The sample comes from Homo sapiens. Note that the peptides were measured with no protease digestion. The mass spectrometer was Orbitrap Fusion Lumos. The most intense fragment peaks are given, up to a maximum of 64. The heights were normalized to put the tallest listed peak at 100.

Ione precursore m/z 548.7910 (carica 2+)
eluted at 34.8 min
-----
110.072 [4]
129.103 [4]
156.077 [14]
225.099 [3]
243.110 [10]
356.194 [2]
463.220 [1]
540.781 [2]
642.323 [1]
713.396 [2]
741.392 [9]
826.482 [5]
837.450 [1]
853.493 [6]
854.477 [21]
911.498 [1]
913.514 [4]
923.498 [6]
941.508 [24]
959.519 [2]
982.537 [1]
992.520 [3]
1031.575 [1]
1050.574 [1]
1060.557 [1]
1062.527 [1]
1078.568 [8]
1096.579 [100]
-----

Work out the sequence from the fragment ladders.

Precursor (2+) at m/z 548.7910: neutral mass 1095.567 Da.

y series, C-terminal residue first, counted from water plus a proton (19.018):
y1 156.077: +137.059 = H
y2 243.110: +87.033 = S
y3 356.194: +113.084 = L/I
y ion 853.493: +497.299 = a stretch of undetermined residues
y ion 982.537: +129.044 = E
From the last y ion up to MH+: 114.04 = N

b ions: N-terminus first, starting mass one proton (1.007):
b ion 642.323: +641.316 = a stretch of undetermined residues
b ion 741.392: +99.069 = V
b ion 854.477: +113.085 = L/I
b ion 941.508: +87.031 = S
Taking water and the last b ion from MH+ leaves 137.06 = H

Joining the ladders at b 642.323 and y 853.493: 398.23 = a stretch of undetermined residues

Result: NE[398.23 Da]VLSH, incomplete where a mass is shown. Any L could be I.

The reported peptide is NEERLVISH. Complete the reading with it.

Gap 398.23 -> ERL (398.228)
Total: 1095.567 Da calculated, 1095.567 Da from the precursor.

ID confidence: 99%
Fragment matches:
| m/z | ion |
|---|---|
| 110.07 | Imm-H |
| 156.08 | y1 |
| 225.10 | y2-18 |
| 243.11 | y2 |
| 356.19 | y3 |
| 642.32 | b5 |
| 713.40 | a6 |
| 741.39 | b6 |
| 826.48 | a7 |
| 837.45 | b7-17 |
| 853.49 | y7 |
| 854.48 | b7 |
| 913.51 | a8 |
| 923.50 | b8-18 |
| 941.51 | b8 |
| 982.54 | y8 |
| 1096.58 | prec |